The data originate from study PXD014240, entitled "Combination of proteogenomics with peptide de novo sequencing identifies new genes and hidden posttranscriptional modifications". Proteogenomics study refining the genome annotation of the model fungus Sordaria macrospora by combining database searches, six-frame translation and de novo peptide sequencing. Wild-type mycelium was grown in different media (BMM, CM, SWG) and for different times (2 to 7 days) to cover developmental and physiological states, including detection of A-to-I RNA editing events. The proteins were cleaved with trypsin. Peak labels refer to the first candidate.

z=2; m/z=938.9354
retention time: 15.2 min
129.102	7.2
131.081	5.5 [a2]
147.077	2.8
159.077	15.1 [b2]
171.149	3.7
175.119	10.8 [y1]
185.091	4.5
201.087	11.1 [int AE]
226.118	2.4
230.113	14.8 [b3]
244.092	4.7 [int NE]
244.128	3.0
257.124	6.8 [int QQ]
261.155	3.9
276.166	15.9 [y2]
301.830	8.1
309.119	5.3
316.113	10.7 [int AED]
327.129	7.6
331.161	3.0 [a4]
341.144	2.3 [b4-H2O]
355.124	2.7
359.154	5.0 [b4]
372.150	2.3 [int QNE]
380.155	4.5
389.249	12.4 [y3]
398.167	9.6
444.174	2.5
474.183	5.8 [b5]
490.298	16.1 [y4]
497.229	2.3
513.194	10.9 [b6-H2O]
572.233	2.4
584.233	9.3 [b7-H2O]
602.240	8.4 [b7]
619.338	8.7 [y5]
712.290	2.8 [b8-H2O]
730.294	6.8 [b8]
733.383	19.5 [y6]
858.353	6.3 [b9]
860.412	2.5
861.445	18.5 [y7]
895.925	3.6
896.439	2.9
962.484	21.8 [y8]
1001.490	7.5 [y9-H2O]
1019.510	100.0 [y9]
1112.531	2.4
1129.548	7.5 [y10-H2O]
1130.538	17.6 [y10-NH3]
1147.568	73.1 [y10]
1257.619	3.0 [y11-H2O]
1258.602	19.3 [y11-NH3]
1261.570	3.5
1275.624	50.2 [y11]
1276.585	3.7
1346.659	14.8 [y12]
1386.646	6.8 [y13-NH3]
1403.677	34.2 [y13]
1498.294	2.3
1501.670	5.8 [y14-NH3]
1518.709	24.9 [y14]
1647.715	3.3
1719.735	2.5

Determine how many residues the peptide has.
Residues: 18.

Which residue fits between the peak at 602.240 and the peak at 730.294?
The distance between the peaks is 128.054, which fits the residue mass of glutamine (Q), 128.059.

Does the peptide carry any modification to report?
No, nothing to report.

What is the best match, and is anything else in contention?
SAAEDGAQQGTQNETLTR
Assignment confidence: high, 99%

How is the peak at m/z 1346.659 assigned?
Ion: y12. m/z: 1346.659. Corresponds to the last 12 residues (AQQGTQNETLTR), charge 1+.

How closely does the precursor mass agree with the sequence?
The error is +0.2 ppm, given a calculated m/z of 938.9352.

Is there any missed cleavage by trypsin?
None were missed.

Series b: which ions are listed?
b2, b3, b4, b5, b7, b8 and b9.